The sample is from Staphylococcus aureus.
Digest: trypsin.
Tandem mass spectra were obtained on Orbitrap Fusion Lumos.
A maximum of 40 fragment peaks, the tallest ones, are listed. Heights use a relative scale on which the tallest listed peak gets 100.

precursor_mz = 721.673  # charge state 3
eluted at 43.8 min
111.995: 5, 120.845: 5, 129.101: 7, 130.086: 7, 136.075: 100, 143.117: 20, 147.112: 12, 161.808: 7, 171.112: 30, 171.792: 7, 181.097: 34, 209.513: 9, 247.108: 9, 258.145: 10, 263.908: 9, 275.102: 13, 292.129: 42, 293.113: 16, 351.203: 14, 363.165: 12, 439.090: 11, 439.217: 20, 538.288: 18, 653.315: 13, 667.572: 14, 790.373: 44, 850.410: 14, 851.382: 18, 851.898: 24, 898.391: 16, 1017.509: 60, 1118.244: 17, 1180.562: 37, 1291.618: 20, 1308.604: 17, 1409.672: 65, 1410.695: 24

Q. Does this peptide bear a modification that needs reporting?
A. No, none to report.

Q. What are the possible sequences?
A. {"VAYQYETQYNLHDVYEK": "very high, 99%"}

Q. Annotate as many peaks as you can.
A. y1 +K = 147.112, y3 +YE = 439.217, y4 +V = 538.288, y5 +D = 653.315, y6 +H = 790.373, y8 +NL = 1017.509, y9 +Y = 1180.562, y10 +Q = 1308.604, y11 +T = 1409.672, y13²⁺ +YE = 851.382, b2 +VA = 171.112, y1-H2O = 129.101, y1-NH3 = 130.086, y2-H2O = 258.145, a2 = 143.117, int. YE-H2O = 275.102, int. YQ = 292.129, int. YE = 293.113, int. AYQ = 363.165, immonium Y = 136.075

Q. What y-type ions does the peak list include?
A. y1, y3, y4, y5, y6, y8, y9, y10, y11 and y13.

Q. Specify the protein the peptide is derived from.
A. Glutamyl-tRNA(Gln) amidotransferase subunit A (gatA, Q9RF07), residues 468 to 484.